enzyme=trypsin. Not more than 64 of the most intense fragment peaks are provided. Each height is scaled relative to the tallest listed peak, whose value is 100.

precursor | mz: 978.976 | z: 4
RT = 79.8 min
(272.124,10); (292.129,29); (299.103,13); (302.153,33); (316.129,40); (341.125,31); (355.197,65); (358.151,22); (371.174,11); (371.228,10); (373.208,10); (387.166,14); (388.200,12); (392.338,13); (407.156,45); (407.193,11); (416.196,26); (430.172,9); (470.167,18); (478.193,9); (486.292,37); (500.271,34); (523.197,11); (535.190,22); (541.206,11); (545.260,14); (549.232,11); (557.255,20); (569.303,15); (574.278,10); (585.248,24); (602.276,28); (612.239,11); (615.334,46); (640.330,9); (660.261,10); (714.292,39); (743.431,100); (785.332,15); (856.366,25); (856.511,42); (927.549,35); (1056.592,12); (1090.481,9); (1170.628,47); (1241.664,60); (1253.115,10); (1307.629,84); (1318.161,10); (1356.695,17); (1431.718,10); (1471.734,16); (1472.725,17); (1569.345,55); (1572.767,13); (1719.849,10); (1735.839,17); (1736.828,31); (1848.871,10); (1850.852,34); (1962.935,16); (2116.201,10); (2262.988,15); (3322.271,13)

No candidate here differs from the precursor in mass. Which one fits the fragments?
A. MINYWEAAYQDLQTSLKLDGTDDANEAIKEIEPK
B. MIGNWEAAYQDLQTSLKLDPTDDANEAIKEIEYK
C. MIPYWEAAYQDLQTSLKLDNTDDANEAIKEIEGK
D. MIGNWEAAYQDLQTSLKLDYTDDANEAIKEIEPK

D, peptide MIGNWEAAYQDLQTSLKLDYTDDANEAIKEIEPK. Matching the b and y ions to the spectrum gives 12 for A, 5 for B, 1 for C and 17 for D.

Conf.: confident
Fragment assignments:
- y6, 743.431
- y3-H2O, 355.197
- y11, 1241.664
- y10, 1170.628
- y5, 615.334
- internal YQD, 407.156
- y7, 856.511
- internal WE, 316.129
- b6-NH3, 714.292
- y4, 486.292
- y8, 927.549
- y16, 1850.852
- internal KEIE, 500.271
- b3, 302.153
- y15 iso1, 1736.828
- internal YQ, 292.129
- b5, 602.276
- b4, 416.196
- b8-NH3, 856.366
- b5-NH3, 585.248
- internal GNW, 358.151
- y15, 1735.839
- y12, 1356.695
- y13 iso1, 1472.725
- y13, 1471.734
- b7-NH3, 785.332
- internal WEA, 387.166
- y14, 1572.767
- y9, 1056.592
- a4, 388.200
- internal EAA, 272.124
- y3, 373.208
- internal IKE, 371.228
- a5, 574.278
- internal AYQD, 478.193
- internal NWE, 430.172